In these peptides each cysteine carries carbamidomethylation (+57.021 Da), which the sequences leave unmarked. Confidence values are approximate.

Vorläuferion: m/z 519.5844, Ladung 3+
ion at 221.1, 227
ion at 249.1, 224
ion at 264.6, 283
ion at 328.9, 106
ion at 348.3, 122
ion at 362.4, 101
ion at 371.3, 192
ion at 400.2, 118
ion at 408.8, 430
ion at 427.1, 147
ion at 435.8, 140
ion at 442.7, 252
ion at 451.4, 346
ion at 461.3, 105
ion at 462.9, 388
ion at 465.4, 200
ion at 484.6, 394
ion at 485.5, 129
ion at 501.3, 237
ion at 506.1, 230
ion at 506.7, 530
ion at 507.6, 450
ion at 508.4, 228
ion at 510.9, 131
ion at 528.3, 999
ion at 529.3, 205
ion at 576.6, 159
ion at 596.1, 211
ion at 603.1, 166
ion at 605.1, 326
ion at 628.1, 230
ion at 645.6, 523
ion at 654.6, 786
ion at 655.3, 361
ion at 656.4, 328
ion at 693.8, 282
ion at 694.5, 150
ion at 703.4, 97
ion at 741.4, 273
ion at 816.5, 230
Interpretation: QHNTFICQPQQR - very likely
Modifications: only the fixed ones
Formula: C65H101N23O20S
Calculated monoisotopic mass: 1555.7314 Da
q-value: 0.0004
Precursor neutral mass: 1555.731 Da
Peaks accounted for: 249.1 b2-NH3, 264.6 y4^2, 328.9 y5^2, 362.4 b6-H2O^2, 371.3 b6^2, 408.8 y6^2, 451.4 b7^2, 465.4 y7^2, 528.3 y4, 529.3 y4 M+1, 656.4 y5, 741.4 b6, 816.5 y6

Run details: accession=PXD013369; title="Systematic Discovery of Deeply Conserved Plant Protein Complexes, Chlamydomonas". Taxonomy: Chlamydomonas reinhardtii. Sample details: run type: fraction series; strain: UTEX 2337 (cell wall-less); material: whole cells; extract: nuclear extract (CelLytic PN kit); method: size exclusion fractionation (BioSep-SEC-s4000), Orbitrap Fusion; fraction: 27. The peptides result from digestion with trypsin. Expect fragment mass errors of up to 0.5 m/z.